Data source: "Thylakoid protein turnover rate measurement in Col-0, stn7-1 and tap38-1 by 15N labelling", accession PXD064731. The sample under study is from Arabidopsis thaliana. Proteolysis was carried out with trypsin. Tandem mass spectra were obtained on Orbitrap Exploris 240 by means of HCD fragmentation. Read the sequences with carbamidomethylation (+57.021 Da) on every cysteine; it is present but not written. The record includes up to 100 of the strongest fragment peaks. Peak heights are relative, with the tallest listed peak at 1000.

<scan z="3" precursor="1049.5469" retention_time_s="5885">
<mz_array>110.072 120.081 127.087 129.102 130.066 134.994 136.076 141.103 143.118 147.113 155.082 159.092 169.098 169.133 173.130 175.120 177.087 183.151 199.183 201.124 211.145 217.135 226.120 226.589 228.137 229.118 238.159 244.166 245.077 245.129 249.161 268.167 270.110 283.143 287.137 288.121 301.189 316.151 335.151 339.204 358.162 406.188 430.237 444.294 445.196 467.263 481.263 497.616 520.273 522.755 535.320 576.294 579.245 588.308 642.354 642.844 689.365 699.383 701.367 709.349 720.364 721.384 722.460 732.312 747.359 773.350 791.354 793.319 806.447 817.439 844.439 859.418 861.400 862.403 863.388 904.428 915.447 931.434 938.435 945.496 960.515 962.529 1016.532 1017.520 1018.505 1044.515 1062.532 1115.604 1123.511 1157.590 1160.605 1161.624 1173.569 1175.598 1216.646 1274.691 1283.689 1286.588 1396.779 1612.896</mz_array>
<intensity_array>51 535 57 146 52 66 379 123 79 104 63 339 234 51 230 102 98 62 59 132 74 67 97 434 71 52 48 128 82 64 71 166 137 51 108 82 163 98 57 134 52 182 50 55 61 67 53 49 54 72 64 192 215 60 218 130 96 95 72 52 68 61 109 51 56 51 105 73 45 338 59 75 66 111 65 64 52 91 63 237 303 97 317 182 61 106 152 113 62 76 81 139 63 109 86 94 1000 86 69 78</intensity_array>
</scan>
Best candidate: LSM[Oxidation]TENVASILSLDEMLPAVAQGAIGIACR
Estimated confidence: near certain, 99%
Modifications: oxidation on M3
Elemental formula: C133H228N36O45S3
Theoretical neutral mass: 3145.5821 Da
Precursor error: +11.7 ppm
Matched intensity: 35%
Backbone bonds with an ion: 13 of 29
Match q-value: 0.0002
Peaks accounted for:
173.13  a2
175.12  y1
201.12  b2
268.17  PAV internal
316.15  SLD internal
335.15  y2
339.20  PAVA internal
358.16  LDE internal
406.19  y3
445.20  SLDE internal
467.26  PAVAQ internal
576.29  y5
642.35  y13^2+
773.35  b7-18
817.44  y8
862.40  b8
945.50  y9
1016.53  y10
1044.52  b10-18
1115.60  y11
1157.59  b11-18
1175.60  b11
1283.69  y13
1396.78  y14